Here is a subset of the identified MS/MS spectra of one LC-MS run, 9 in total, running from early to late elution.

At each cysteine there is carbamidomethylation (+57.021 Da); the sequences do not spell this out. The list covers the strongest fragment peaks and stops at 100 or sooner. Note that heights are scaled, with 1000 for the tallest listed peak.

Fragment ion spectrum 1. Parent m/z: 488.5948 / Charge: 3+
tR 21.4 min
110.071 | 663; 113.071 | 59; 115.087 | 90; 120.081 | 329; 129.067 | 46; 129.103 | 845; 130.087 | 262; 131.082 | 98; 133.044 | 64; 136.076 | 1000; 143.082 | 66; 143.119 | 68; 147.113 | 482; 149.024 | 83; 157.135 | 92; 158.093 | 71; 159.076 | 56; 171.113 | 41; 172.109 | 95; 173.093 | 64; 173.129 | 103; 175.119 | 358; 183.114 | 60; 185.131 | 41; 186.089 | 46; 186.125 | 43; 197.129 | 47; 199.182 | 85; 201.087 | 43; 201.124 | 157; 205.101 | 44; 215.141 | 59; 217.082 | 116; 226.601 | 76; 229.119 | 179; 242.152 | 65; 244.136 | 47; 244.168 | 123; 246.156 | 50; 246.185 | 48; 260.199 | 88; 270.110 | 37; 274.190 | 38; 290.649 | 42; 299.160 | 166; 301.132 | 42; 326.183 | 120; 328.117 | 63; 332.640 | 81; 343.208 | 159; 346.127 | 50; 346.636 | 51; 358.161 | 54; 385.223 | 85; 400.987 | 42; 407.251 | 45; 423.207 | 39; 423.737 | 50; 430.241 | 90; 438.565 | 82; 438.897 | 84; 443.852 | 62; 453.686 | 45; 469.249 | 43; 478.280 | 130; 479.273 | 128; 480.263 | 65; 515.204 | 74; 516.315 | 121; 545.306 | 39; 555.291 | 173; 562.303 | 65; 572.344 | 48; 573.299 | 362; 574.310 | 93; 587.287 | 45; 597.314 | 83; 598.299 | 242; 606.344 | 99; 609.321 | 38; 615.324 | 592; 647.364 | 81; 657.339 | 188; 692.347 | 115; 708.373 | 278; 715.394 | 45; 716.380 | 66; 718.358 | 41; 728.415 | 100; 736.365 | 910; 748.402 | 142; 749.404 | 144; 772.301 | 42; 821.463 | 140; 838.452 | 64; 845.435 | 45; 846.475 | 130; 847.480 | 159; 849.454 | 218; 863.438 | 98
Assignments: 136.076: imm Y, 158.093: y1-NH3, 172.109: y3^2+, 175.119: y1, 244.136: y5^2+, 246.156: y2, 299.160: y6-H2O^2+, 326.183: y3-NH3, 343.208: y3, 385.223: b3, 430.241: y4, 469.249: y5-H2O, 545.306: a5, 555.291: b5-H2O, 573.299: b5, 597.314: y6-H2O, 598.299: y6-NH3, 615.324: y6, 708.373: a6, 718.358: b6-H2O, 728.415: y7, 736.365: b6, 849.454: b7
Call: RIDSTYIQGSPAR (confident)
Modifications: none; Formula: C62H102N20O21; Precursor error: +6.6 ppm

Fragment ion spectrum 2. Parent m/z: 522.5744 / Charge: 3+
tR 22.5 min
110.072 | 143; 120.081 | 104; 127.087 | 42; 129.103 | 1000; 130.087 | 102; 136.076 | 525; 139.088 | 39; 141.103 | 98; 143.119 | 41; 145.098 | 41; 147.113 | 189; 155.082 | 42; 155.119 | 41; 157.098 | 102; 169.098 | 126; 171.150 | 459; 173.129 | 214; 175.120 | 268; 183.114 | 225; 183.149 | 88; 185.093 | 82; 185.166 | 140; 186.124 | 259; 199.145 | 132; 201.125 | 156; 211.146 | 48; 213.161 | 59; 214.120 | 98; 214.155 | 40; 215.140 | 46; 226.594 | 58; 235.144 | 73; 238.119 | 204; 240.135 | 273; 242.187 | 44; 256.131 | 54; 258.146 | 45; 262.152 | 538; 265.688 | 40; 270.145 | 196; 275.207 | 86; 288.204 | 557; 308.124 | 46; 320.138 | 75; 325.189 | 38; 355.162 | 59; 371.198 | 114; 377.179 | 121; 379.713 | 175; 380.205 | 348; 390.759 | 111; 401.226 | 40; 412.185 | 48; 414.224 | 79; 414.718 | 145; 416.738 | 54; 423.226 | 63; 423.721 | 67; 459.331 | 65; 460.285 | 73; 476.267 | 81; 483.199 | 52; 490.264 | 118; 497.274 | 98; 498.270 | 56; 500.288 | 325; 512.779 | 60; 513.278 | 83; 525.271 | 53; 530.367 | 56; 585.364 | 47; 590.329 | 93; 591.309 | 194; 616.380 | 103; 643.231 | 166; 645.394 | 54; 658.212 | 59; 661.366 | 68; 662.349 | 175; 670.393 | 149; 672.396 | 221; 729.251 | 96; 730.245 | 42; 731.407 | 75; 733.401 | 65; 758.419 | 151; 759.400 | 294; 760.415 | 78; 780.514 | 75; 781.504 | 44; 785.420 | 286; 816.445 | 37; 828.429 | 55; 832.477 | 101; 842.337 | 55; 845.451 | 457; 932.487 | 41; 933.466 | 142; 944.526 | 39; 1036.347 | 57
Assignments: 110.072: imm H, 129.103: y1-H2O, 130.087: y1-NH3, 136.076: imm Y, 147.113: y1, 155.082: a2, 265.688: y5^2+, 275.207: y2, 320.138: b3, 459.331: y4, 483.199: b4, 530.367: y5, 643.231: b5, 645.394: y6, 760.415: y7, 1036.347: b8
Call: [-17.0265]-QAHYCYDDAALKK (probable)
Modifications: cyclisation to pyroglutamate on the N-terminus; Formula: C69H100N18O22S; Precursor error: +2.1 ppm

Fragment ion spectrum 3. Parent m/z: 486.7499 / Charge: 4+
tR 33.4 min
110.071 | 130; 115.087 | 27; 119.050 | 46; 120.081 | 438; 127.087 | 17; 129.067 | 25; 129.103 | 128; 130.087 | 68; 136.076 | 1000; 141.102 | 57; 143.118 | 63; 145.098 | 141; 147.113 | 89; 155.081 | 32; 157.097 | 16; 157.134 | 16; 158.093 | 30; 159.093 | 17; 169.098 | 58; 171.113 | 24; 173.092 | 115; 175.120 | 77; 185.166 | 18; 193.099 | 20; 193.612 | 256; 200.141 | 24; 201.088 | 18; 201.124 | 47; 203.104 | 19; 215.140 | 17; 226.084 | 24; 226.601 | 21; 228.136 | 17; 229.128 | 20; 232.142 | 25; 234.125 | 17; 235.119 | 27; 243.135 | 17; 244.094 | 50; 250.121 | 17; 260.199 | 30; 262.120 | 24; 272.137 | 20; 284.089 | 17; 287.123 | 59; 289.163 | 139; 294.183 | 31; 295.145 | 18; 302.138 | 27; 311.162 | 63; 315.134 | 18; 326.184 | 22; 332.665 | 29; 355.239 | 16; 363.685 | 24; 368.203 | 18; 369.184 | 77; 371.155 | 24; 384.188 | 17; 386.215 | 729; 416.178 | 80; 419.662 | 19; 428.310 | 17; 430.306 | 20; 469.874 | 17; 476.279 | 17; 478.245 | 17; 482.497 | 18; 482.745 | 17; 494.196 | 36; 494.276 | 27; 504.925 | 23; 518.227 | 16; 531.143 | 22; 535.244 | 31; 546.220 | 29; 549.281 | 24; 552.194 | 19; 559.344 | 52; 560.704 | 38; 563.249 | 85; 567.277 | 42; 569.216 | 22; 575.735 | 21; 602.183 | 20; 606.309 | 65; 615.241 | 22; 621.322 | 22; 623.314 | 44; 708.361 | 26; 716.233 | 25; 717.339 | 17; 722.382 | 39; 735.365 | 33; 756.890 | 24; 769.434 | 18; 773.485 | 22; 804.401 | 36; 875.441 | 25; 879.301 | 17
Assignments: 110.071: imm H, 120.081: imm F, 129.103: y1-H2O, 130.087: y1-NH3, 147.113: y1, 200.141: b2, 294.183: y2, 482.497: parent-NH3^4+, 482.745: parent-NH3^4+ isotope, 504.925: y12^3+, 708.361: y11^2+, 756.890: y12^2+, 769.434: y6-NH3
Call: KATMPHFDETHEILFK (probable)
Modifications: none; Formula: C89H134N22O25S; Precursor error: +4.8 ppm

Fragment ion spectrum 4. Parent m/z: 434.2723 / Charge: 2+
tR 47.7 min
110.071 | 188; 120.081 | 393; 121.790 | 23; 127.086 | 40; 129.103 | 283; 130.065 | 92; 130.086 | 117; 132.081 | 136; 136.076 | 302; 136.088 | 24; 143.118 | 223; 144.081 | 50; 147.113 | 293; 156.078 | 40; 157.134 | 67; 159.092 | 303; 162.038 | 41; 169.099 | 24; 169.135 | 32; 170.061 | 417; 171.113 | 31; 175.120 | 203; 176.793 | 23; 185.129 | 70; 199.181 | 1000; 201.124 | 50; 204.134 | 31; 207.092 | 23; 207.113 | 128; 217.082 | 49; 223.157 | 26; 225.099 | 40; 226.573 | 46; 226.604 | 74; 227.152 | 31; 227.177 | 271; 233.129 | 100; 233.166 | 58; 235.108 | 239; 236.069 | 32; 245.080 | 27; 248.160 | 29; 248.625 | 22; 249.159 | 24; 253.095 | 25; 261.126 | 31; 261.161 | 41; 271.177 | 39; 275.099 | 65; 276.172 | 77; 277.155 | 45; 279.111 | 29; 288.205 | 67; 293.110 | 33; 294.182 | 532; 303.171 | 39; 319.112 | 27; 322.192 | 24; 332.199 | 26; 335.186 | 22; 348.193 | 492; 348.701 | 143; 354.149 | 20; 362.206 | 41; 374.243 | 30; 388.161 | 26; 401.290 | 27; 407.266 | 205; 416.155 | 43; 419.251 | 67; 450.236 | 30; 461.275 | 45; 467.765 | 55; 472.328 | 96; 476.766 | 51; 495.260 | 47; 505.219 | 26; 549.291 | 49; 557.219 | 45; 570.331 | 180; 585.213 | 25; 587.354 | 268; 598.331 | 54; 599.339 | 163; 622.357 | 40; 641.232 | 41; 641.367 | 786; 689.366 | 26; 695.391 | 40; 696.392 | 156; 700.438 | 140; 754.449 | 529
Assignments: 120.081: imm F, 129.103: y1-H2O, 130.086: y1-NH3, 136.076: imm Y, 147.113: y1, 157.134: internal LA-CO, 185.129: internal LA, 199.181: a2, 207.113: internal AY-CO, 227.177: b2, 233.166: internal LF-CO, 235.108: internal AY, 261.161: internal LF, 276.172: y2-H2O, 277.155: y2-NH3, 294.182: y2, 348.193: internal LAY, 407.266: y3, 461.275: b4, 495.260: internal AYLF, 570.331: y4, 641.367: y5, 754.449: y6
Call: ILAYLFK (confident)
Modifications: none; Formula: C45H70N8O9; Precursor error: +4.0 ppm

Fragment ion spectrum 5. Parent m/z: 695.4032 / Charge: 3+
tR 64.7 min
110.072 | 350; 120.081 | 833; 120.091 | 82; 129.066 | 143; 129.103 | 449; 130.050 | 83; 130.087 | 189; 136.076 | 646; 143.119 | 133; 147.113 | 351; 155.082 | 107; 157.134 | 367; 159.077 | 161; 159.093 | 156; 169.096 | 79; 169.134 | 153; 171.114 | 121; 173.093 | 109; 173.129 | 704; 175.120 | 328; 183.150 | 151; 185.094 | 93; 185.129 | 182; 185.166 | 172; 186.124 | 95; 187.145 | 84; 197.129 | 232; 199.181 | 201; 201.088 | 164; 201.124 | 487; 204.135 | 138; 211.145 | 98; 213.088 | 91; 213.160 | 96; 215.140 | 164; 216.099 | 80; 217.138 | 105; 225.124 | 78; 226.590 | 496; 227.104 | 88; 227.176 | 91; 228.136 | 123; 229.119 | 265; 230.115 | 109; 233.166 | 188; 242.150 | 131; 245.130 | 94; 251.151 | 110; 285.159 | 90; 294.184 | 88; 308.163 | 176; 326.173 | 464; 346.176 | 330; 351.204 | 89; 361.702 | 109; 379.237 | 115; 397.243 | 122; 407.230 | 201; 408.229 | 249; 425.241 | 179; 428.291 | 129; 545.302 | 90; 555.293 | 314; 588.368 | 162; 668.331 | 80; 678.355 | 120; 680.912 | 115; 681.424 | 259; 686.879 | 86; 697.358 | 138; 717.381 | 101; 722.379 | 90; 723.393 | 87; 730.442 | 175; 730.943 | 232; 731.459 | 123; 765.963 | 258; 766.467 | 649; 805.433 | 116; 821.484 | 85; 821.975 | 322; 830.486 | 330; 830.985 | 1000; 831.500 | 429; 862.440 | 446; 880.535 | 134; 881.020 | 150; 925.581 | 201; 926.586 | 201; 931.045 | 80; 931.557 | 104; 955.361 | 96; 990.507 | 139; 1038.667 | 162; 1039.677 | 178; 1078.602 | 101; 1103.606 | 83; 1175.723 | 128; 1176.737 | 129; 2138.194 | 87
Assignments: 110.072: imm H, 129.103: y1-H2O, 130.087: y1-NH3, 147.113: y1, 197.129: a2, 225.124: b2, 308.163: b3-H2O, 326.173: b3, 397.243: a4, 407.230: b4-H2O, 425.241: b4, 428.291: y4, 588.368: y10^2+, 680.912: y12^2+, 730.442: y13^2+, 730.943: y13^2+ isotope, 765.963: y14^2+, 821.484: y15-H2O^2+, 821.975: y15-NH3^2+, 830.486: y15^2+, 925.581: y8, 926.586: y8 isotope, 1038.667: y9, 1039.677: y9 isotope, 1175.723: y10, 1176.737: y10 isotope
Call: [-17.0265]-QITVEAVNAHLDILRPAIK (confident)
Modifications: cyclisation to pyroglutamate on the N-terminus; Formula: C94H158N26O27; Precursor error: +4.2 ppm

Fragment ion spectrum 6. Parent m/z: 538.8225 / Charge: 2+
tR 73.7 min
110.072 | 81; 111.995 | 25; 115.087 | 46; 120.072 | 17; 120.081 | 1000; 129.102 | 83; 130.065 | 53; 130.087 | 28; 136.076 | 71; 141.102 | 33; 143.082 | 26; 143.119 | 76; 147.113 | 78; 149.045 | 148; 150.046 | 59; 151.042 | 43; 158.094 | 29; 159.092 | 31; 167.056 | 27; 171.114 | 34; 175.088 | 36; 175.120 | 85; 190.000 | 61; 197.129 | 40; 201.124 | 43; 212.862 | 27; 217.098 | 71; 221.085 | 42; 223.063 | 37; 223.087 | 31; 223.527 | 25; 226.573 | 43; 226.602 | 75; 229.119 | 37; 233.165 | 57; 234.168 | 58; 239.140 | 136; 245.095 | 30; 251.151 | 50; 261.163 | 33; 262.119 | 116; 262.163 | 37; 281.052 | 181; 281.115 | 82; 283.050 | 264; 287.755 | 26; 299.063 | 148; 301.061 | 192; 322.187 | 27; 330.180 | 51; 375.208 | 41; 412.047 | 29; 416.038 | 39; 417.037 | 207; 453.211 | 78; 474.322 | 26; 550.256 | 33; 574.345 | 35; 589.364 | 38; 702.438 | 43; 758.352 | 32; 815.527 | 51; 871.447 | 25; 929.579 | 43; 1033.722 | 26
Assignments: 120.081: imm F, 129.102: y1-H2O, 130.087: y1-NH3, 147.113: y1, 245.095: b2-NH3, 262.119: b2, 375.208: b3, 474.322: y4, 589.364: y5, 702.438: y6, 815.527: y7, 929.579: y8
Call: FNLLDTLLK (confident)
Modifications: none; Formula: C51H85N11O14; Precursor error: +2.5 ppm

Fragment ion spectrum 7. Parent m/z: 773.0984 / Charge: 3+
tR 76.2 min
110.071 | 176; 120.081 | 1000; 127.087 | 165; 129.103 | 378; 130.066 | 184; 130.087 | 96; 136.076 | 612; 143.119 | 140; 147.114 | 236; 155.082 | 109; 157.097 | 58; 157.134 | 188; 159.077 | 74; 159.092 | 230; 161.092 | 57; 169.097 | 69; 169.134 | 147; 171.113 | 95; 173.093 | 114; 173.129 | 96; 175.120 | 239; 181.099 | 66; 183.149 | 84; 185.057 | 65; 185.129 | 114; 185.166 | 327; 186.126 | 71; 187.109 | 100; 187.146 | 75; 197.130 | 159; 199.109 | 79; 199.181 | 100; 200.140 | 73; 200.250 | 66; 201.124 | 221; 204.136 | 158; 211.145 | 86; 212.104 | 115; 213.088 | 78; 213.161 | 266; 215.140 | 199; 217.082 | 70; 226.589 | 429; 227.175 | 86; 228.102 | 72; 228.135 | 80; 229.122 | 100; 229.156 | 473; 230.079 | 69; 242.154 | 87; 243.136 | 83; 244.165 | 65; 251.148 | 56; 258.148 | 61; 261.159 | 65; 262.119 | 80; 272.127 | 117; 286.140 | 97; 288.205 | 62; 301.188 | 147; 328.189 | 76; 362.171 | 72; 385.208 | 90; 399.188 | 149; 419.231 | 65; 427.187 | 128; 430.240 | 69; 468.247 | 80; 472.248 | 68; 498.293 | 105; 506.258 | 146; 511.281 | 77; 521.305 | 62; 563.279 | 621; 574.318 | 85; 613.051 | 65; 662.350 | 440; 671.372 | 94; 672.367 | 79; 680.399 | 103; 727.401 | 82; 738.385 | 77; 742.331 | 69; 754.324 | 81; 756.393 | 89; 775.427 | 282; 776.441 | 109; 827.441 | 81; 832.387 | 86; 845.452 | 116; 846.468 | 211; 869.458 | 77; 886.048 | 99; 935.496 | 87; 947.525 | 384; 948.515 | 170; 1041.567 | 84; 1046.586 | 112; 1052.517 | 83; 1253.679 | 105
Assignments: 129.103: y1-H2O, 130.087: y1-NH3, 147.114: y1, 185.166: a2, 186.126: y2-H2O, 187.109: y2-NH3, 204.136: y2, 213.161: b2, 258.148: y3-NH3, 286.140: internal LDG, 328.189: b3, 385.208: b4, 419.231: y5, 498.293: b5, 506.258: y6, 563.279: y7, 574.318: y13^2+, 662.350: y8, 680.399: b7-H2O, 775.427: y9, 846.468: y10, 947.525: y11, 1046.586: y12, 1253.679: b13-H2O
Call: VLDGLSLTLNSGTVTALVGSSGAGK (confident)
Modifications: none; Formula: C99H173N27O36; Precursor error: +8.5 ppm

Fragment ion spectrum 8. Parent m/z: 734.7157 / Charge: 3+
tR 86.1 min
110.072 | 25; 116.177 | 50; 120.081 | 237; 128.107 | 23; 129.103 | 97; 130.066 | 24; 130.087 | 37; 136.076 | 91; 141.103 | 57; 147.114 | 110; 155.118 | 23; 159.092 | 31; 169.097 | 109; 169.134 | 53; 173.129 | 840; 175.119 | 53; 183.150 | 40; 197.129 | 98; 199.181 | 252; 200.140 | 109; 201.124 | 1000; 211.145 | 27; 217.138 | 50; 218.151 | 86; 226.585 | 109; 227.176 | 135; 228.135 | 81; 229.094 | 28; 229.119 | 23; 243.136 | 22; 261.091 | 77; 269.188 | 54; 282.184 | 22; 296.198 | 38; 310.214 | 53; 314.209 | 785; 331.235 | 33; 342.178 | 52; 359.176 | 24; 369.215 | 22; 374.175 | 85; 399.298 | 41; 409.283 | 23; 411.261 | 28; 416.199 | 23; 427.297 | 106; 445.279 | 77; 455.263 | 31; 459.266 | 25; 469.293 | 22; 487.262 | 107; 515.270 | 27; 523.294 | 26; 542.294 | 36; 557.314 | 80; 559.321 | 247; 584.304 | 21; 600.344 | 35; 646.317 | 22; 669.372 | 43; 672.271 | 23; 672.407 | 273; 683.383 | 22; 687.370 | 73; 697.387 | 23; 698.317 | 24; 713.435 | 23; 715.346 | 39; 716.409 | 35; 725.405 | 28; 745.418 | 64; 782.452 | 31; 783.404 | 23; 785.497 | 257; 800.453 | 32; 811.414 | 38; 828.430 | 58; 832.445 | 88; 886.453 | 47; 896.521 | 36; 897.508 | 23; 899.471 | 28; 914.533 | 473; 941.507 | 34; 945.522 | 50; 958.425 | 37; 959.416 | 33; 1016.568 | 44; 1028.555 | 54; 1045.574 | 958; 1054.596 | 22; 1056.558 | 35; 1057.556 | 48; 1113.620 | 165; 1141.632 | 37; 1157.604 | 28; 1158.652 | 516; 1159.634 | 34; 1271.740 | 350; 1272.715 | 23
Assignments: 129.103: y1-H2O, 130.087: y1-NH3, 147.114: y1, 200.140: a2, 228.135: b2, 314.209: y3-NH3, 331.235: y3, 359.176: b3, 416.199: b4, 515.270: b5, 557.314: y11^2+, 745.418: y7, 832.445: y8, 945.522: y9, 958.425: b10-H2O, 1016.568: y10, 1113.620: y11
Call: NLMGVMEGGSIPALSGLEDALK (probable)
Modifications: none; Formula: C94H160N24O32S2; Precursor error: +8.2 ppm

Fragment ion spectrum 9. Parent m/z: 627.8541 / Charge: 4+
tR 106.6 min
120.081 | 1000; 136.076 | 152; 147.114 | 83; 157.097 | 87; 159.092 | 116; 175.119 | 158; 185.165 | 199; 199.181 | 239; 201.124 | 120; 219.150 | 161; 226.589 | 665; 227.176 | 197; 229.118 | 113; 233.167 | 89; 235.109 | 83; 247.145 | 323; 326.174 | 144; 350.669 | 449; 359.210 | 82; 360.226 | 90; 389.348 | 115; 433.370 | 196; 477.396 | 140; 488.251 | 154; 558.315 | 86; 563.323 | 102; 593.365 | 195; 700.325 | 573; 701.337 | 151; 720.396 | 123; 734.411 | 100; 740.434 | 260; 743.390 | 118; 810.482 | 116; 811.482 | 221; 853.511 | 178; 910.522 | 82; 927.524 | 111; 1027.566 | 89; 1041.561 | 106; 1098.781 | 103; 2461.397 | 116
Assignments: 120.081: imm F, 175.119: y1, 219.150: a2, 247.145: b2, 326.174: internal PID, 350.669: y6^2+, 359.210: y3, 360.226: b3, 488.251: y4, 700.325: y6
Call: VFLPIDPGVVLLDIAFVPDEPSR (probable)
Modifications: none; Formula: C119H186N26O33; Precursor error: +7.9 ppm

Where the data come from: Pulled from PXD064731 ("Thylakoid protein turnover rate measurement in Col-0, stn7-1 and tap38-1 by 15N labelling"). In terms of species, the sample is from Arabidopsis thaliana. Conditions of this sample: strain: Col-0; genotype: wild type; treatment: 15N metabolic labelling. Digestion protease: trypsin. These are HCD spectra acquired on Orbitrap Exploris 240.